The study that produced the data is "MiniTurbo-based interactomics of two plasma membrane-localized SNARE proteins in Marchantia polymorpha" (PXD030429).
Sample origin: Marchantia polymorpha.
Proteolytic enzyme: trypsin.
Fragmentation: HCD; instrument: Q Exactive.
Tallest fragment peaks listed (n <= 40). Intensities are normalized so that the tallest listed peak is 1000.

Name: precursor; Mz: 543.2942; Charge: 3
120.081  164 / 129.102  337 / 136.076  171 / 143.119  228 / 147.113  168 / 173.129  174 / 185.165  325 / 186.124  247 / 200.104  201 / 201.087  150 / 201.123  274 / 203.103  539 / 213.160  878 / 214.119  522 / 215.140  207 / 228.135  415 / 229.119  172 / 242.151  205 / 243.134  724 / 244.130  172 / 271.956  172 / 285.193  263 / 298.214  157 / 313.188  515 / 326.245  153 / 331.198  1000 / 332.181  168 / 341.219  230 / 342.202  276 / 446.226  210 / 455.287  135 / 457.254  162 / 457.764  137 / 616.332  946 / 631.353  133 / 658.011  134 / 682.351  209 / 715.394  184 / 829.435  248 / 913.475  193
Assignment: EKVNGATVNVGIDPSK
Certainty: high, 90%
Close rivals: nothing close
Cleavages seen: 6 of 15
Organism: Marchantia polymorpha
Annotated peaks: 129.10 [y1-H2O], 147.11 [y1], 313.19 [y3-H2O], 331.20 [y3], 446.23 [y4], 616.33 [y6], 682.35 [b7-H2O], 715.39 [y7], 829.44 [y8], 913.48 [b9]